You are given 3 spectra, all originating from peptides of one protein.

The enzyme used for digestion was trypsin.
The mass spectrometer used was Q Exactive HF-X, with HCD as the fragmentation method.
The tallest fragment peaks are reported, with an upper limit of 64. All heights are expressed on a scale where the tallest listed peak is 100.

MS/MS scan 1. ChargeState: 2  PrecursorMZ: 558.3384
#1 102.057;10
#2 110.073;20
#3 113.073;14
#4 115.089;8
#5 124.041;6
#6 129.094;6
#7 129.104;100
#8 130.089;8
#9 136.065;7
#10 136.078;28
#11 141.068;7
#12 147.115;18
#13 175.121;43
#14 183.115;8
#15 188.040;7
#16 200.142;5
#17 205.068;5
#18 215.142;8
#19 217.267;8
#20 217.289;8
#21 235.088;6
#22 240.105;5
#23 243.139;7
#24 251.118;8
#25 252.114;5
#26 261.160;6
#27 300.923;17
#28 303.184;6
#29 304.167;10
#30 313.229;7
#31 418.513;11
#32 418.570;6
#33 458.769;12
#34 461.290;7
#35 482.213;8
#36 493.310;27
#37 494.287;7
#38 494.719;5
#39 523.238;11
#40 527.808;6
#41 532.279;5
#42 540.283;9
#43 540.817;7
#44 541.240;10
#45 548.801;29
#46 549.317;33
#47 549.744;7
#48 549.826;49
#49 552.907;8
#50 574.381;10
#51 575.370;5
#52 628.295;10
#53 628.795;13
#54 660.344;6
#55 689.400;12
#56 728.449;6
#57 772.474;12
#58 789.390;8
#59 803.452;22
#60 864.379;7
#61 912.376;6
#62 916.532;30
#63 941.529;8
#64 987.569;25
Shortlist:
* KALNDLTGKR (99%)
What each peak is: y1 at 175.121; b2-NH3 at 183.115; b2 at 200.142; b3 at 313.229; y8²⁺ at 458.769; y4 at 461.290; y9²⁺ at 494.287; p-NH3²⁺ at 549.826; y5 at 574.381; y6 at 689.400; y7 at 803.452; y8 at 916.532; y9 at 987.569

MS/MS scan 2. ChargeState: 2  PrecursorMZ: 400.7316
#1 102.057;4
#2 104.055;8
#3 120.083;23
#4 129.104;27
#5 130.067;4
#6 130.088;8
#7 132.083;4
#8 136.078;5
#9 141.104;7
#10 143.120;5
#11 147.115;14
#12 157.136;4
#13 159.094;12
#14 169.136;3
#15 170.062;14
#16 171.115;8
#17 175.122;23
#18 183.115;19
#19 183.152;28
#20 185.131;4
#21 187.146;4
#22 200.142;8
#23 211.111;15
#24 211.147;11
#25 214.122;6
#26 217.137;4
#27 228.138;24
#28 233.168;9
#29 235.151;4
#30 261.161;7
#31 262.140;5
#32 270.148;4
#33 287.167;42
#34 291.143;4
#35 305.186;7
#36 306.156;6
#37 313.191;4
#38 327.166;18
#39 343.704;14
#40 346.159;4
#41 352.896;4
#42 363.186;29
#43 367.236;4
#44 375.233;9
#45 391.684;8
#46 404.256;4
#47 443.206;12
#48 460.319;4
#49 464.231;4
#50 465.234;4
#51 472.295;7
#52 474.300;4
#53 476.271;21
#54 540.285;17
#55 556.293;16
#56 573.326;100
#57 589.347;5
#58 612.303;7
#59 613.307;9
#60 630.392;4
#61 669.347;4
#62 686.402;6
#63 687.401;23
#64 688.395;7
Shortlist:
* INPIGMR (95%)
What each peak is: immonium M at 104.055; int(IG-CO) at 143.120; int(IG) at 171.115; y1 at 175.122; int(PI-CO) at 183.152; a2 at 200.142; b2-NH3 at 211.111; int(PI) at 211.147; b2 at 228.138; y5²⁺ at 287.167; y3-NH3 at 346.159; y3 at 363.186; y4 at 476.271; y5-NH3 at 556.293; y5 at 573.326

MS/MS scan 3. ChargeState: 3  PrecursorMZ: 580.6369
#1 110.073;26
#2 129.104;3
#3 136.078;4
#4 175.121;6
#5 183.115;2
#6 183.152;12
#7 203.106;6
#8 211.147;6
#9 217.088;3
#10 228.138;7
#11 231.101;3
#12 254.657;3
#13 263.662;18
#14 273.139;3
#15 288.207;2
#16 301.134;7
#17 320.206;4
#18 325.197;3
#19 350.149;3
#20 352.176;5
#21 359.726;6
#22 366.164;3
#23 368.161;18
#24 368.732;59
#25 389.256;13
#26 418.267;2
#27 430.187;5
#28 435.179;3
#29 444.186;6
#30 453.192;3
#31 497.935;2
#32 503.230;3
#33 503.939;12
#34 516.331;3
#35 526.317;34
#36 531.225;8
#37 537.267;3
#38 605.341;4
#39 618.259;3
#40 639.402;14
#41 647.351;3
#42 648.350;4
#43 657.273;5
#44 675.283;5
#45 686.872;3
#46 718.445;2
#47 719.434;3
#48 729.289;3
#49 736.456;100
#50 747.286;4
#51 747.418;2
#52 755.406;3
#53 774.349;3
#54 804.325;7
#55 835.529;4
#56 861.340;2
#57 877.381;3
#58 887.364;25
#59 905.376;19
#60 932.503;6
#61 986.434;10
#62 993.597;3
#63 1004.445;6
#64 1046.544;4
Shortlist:
* TEHYSEGTVPLHTLR (99%)
What each peak is: immonium H at 110.073; immonium Y at 136.078; y1 at 175.121; int(PL-CO) at 183.152; a2 at 203.106; int(PL) at 211.147; b2 at 231.101; y4-H2O²⁺ at 254.657; y4²⁺ at 263.662; int(HY-CO) at 273.139; y2 at 288.207; int(HY) at 301.134; y5²⁺ at 320.206; b3-H2O at 350.149; y6-H2O²⁺ at 359.726; b3 at 368.161; y6²⁺ at 368.732; y3 at 389.256; y7²⁺ at 418.267; b8-H2O²⁺ at 444.186; b8²⁺ at 453.192; a4 at 503.230; y13³⁺ at 503.939; y4 at 526.317; b4 at 531.225; y11²⁺ at 605.341; b5 at 618.259; y5 at 639.402; y12²⁺ at 686.872; y6-H2O at 718.445; y6-NH3 at 719.434; b6-H2O at 729.289; y6 at 736.456; y13²⁺ at 755.406; b7 at 804.325; y7 at 835.529; a8 at 877.381; b8-H2O at 887.364; b8 at 905.376; b9-H2O at 986.434; y9 at 993.597; b9 at 1004.445

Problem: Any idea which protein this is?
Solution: Small ribosomal subunit protein uS3 (rpsC, A0A1D2KUI7, Brochothrix thermosphacta).

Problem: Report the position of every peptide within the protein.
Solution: INPIGMR (5-11), KALNDLTGKR (88-97), TEHYSEGTVPLHTLR (164-178).

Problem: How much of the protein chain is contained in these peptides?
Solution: 32/220 residues (15%).